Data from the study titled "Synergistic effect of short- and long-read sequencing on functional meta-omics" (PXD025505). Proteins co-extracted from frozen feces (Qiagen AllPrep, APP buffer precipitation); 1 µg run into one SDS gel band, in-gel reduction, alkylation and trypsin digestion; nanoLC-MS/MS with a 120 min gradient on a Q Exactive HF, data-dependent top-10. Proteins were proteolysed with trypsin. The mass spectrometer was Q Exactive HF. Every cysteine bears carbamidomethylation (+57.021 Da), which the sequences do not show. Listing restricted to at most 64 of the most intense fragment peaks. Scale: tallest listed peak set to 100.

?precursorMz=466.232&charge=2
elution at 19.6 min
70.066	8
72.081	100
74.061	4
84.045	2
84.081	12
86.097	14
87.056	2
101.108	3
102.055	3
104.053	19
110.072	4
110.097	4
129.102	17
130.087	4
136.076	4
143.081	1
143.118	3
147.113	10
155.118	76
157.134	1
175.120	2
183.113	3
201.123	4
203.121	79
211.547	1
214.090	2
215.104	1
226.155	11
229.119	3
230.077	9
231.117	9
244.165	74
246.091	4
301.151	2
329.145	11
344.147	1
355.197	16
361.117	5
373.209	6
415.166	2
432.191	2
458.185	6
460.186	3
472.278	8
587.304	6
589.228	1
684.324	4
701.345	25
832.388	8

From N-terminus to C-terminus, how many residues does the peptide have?
8 residues in total.

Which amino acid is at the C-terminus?
Lysine (K)

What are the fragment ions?
70.066 imm. P, 72.081 imm. V, 84.045 imm. E-18, 84.081 imm. K-17, 87.056 imm. N, 101.108 imm. K, 102.055 imm. E, 104.053 imm. M, 129.102 y1-18, 130.087 y1-17, 147.113 y1, 201.123 int. VE-28, 203.121 a2, 215.104 int. DV, 226.155 y2-18, 229.119 int. VE, 230.077 int. ND, 231.117 b2, 244.165 y2, 246.091 int. MN, 329.145 int. NDV, 344.147 int. DVE, 355.197 y3-18, 361.117 int. MND, 373.209 y3, 432.191 a4, 458.185 int. NDVE, 460.186 b4, 472.278 y4, 587.304 y5, 684.324 y6-17, 701.345 y6, 832.388 y7

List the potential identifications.
VMNDVEPK (prob. 99%)

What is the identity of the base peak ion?
mz=72.081; ion=imm. V; description=the immonium ion of valine

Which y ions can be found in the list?
y1, y2, y3, y4, y5, y6 and y7.

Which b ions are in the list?
b2 and b4.

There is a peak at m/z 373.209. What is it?
m/z 373.209, ion y3, the last 3 residues (EPK), charge 1+.